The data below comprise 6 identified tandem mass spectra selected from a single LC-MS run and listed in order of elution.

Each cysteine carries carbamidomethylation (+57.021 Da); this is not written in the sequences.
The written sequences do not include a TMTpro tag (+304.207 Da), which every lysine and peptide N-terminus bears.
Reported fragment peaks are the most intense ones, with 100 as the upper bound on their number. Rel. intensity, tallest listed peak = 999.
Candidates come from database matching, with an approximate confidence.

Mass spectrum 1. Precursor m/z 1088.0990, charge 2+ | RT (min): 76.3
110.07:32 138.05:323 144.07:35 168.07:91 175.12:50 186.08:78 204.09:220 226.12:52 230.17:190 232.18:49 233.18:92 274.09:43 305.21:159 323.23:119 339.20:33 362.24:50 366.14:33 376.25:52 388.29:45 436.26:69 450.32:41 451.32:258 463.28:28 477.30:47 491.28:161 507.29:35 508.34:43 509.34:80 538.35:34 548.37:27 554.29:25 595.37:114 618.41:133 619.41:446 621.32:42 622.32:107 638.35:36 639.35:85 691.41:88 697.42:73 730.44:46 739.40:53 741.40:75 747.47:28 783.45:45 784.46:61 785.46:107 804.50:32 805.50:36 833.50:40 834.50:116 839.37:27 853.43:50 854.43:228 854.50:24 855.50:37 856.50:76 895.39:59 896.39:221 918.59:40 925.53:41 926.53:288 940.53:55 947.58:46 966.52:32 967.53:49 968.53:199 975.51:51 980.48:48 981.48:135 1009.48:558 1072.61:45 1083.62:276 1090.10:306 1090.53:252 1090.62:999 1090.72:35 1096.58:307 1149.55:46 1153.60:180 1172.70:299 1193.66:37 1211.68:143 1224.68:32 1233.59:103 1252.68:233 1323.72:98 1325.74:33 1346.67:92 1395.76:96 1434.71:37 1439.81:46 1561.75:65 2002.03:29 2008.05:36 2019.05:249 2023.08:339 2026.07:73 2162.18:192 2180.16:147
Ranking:
1. GEFTNLQGVAASTSGK | 0.90
Mass error: +0.3 ppm
Intensity explained: 9%
Protein: Tripartite motif-containing protein 2 (Trim2, D3ZQG6)
Organism: Rattus norvegicus
Marked peaks: cleaved tag = 305.21; b1 = 362.24; y1 = 451.32; a2 = 463.28; b2 = 491.28; y2 = 508.34; y3 = 595.37; b3 = 638.35; b4 = 739.40; y5 = 783.45; b5 = 853.43; y7 = 925.53; b6 = 966.52

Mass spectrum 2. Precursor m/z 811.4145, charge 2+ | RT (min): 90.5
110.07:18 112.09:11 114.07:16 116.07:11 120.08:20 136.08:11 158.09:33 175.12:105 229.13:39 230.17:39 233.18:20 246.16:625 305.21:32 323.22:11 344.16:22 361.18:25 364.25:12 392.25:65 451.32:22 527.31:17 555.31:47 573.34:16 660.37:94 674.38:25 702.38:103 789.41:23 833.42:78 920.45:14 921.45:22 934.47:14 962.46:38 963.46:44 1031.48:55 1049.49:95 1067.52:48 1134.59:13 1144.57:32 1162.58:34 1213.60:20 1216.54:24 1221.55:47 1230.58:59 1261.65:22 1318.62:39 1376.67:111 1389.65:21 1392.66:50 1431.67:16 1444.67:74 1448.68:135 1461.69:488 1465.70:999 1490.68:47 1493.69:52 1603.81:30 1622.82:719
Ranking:
1. SYFMESLVDAR | 0.99
Mass error: +0.1 ppm
Intensity explained: 40%
Marked peaks: imm R-NH3 = 112.09; imm F = 120.08; imm Y = 136.08; y1-NH3 = 158.09; y1 = 175.12; y2-NH3 = 229.13; y2 = 246.16; cleaved tag = 305.21; y3-NH3 = 344.16; y3 = 361.18; a1 = 364.25; b1 = 392.25; a2 = 527.31; b2 = 555.31; y5 = 573.34; y6 = 660.37; a3 = 674.38; b3 = 702.38; y7 = 789.41; b4 = 833.42; y8 = 920.45; a5 = 934.47; b5 = 962.46; b5+i = 963.46; b6-H2O = 1031.48; b6 = 1049.49; y9 = 1067.52; a7 = 1134.59; b7-H2O = 1144.57; b7 = 1162.58; y10 = 1230.58; b8 = 1261.65; b9 = 1376.67

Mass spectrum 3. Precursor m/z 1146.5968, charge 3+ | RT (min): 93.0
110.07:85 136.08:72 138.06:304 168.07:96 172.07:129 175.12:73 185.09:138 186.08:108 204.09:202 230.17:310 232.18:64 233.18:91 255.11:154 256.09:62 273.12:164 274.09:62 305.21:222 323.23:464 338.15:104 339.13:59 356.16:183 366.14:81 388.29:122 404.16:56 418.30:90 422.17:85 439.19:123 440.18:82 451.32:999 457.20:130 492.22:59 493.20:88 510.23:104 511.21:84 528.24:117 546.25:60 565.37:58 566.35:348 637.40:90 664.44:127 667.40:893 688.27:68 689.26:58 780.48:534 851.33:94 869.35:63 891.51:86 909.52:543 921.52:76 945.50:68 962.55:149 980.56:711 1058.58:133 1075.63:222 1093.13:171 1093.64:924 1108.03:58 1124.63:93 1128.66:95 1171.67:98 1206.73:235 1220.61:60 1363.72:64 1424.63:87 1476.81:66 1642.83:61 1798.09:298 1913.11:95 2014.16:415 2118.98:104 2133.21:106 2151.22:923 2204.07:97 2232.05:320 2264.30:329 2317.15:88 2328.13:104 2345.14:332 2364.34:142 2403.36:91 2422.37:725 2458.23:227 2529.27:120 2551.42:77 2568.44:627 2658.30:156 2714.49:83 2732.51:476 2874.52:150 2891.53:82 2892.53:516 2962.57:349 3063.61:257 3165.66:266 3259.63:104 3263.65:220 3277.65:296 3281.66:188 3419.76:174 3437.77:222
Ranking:
1. NGTTTACYFGTIHTDSSLILAEITDK | 0.90
Mass error: +0.1 ppm
Intensity explained: 39%
Protein: Guanine deaminase (Gda, Q9WTT6)
Organism: Rattus norvegicus
Marked peaks: imm H = 110.07; imm Y = 136.08; cleaved tag = 305.21; y1 = 451.32; y2 = 566.35; y3 = 667.40; y4 = 780.48; y5-H2O = 891.51; y5 = 909.52; y6-H2O = 962.55; y6 = 980.56; y7-H2O = 1075.63; y7 = 1093.64; b18-NH3²⁺ = 1108.03; y8 = 1206.73; b20-H2O²⁺ = 1220.61; b17 = 2118.98; a18 = 2204.07; b18 = 2232.05; a19 = 2317.15; b19-NH3 = 2328.13; b19 = 2345.14; b20 = 2458.23; b21 = 2529.27; b22 = 2658.30; parent = 3437.77

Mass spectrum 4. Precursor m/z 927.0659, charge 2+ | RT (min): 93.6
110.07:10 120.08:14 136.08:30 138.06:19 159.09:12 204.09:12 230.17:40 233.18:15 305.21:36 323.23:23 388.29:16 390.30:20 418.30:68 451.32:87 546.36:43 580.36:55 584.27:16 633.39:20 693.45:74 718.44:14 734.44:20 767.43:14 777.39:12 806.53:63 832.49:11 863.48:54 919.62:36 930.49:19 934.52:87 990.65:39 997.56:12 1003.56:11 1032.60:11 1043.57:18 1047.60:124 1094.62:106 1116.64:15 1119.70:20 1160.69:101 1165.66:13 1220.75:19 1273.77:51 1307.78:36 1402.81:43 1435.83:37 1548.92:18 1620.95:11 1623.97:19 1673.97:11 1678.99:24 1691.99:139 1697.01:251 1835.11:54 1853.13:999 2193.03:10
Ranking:
1. LQSTEALLLEK | 0.99
Mass error: +0.3 ppm
Intensity explained: 68%
Protein: Myosin phosphatase Rho interacting protein (Mprip, A0A0G2JUR5)
Organism: Rattus norvegicus
Marked peaks: cleaved tag = 305.21; a1 = 390.30; b1 = 418.30; y1 = 451.32; b2 = 546.36; y2 = 580.36; b3 = 633.39; y3 = 693.45; b4 = 734.44; y4 = 806.53; b5 = 863.48; y5 = 919.62; b6 = 934.52; y6 = 990.65; b7 = 1047.60; y7 = 1119.70; b8 = 1160.69; y8 = 1220.75; b9 = 1273.77; y9 = 1307.78; b10 = 1402.81; y10 = 1435.83; parent = 1853.13

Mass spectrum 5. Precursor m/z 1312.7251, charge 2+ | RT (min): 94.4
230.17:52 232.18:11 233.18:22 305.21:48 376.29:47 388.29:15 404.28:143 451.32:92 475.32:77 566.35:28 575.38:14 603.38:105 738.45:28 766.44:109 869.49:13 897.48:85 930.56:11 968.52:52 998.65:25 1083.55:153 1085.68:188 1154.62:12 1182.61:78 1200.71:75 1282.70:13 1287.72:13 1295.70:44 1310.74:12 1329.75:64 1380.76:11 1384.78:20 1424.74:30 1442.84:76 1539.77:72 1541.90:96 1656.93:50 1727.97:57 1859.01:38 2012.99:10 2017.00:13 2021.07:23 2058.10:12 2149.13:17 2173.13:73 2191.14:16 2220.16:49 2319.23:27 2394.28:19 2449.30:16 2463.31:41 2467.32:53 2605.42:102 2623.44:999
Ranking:
1. VAQYMADVLEDSKDK | 0.99
Mass error: +0.3 ppm
Intensity explained: 54%
Protein: V-type proton ATPase subunit C 1 (Atp6v1c1, Q5FVI6)
Organism: Rattus norvegicus
Marked peaks: cleaved tag = 305.21; a1 = 376.29; b1 = 404.28; y1 = 451.32; b2 = 475.32; y2 = 566.35; a3 = 575.38; b3 = 603.38; a4 = 738.45; b4 = 766.44; a5 = 869.49; b5 = 897.48; b6 = 968.52; y3 = 998.65; b7 = 1083.55; y4 = 1085.68; a8 = 1154.62; b8 = 1182.61; y5 = 1200.71; b9 = 1295.70; y6 = 1329.75; b10 = 1424.74; y7 = 1442.84; b11 = 1539.77; y8 = 1541.90; y9 = 1656.93; y10 = 1727.97; y11 = 1859.01

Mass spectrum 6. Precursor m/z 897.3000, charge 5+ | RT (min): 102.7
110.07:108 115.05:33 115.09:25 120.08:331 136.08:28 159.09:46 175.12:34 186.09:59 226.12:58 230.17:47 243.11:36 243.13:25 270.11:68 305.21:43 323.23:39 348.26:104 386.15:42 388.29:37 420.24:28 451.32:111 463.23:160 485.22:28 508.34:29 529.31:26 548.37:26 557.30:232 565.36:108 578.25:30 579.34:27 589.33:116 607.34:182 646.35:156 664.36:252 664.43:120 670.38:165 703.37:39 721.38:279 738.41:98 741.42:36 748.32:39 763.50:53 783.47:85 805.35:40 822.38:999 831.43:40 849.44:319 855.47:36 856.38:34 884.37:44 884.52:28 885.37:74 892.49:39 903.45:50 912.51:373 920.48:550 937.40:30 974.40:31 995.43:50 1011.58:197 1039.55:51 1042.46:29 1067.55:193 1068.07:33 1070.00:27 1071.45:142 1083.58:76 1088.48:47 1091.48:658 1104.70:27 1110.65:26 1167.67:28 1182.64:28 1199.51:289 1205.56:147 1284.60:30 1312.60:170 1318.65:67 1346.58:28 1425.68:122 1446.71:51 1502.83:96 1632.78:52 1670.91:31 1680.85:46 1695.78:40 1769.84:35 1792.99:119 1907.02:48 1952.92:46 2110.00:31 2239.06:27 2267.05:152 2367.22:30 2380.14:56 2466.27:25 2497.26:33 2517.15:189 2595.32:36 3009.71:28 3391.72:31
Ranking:
1. DHIIEVVGSSMPLIGDHQDEDKQLIVELVVNK | 0.90
Mass error: -0.6 ppm
Intensity explained: 18%
Protein: Synapsin-1 (Syn1, P09951)
Organism: Rattus norvegicus
Marked peaks: imm H = 110.07; cleaved tag = 305.21; b1 = 420.24; y1 = 451.32; a2 = 529.31; b2 = 557.30; y2 = 565.36; y3 = 664.43; b3 = 670.38; y4 = 763.50; b4 = 783.47; a5 = 884.52; b5 = 912.51; b6 = 1011.58; y7 = 1104.70; b7 = 1110.65; b8 = 1167.67

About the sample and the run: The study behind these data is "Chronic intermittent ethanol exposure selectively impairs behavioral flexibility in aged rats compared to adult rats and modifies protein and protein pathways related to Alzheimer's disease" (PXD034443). Organism of origin: Rattus norvegicus. Sample conditions: material: hippocampus; time: young adult (8 weeks old at start); tmt mix: ethanol gavage and water gavage rats; fraction: 5. The protein sample was treated with trypsin for digestion. Acquisition instrument: Q Exactive HF.